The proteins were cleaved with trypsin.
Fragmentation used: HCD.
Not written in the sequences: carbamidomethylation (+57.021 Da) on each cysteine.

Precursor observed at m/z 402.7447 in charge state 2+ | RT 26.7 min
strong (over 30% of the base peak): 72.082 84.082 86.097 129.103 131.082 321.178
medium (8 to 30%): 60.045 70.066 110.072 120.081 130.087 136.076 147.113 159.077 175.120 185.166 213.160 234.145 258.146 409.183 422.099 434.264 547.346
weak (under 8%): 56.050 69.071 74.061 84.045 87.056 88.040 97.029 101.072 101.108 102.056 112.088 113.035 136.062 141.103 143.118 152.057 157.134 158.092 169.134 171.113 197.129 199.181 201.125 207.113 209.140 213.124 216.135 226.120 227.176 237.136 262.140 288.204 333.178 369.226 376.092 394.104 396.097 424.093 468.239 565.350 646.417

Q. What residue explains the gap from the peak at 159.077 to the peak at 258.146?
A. Between the peaks lies a gap of 99.069, matching valine (V), for which the residue mass is 99.068.

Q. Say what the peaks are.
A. 147.11 = y1 +K, 234.15 = y2 +S, 321.18 = y3 +S, 434.26 = y4 +I, 547.35 = y5 +L, 646.42 = y6 +V, 159.08 = b2 +SA, 258.15 = b3 +V, 129.10 = y1-H2O, 130.09 = y1-NH3, 216.14 = y2-H2O, 60.05 = a1, 131.08 = a2, 143.12 = AV-CO internal, 171.11 = AV internal, 185.17 = VL-CO internal, 199.18 = LI-CO internal, 201.13 = IS internal, 213.16 = VL internal, 227.18 = LI internal, 72.08 = immonium V, 84.08 = immonium K-NH3, 86.10 = immonium L/I, 101.11 = immonium K

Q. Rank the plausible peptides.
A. SAVLISSK
How sure: 99%

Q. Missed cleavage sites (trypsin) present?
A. None were missed.

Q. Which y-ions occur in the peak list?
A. y1, y2, y3, y4, y5 and y6.

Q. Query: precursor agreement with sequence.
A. We calculate m/z 402.7449, so the error is -0.5 ppm.

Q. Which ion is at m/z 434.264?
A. The peak at m/z 434.264 is the ion y4, which here means the last 4 residues (ISSK), charge 1+.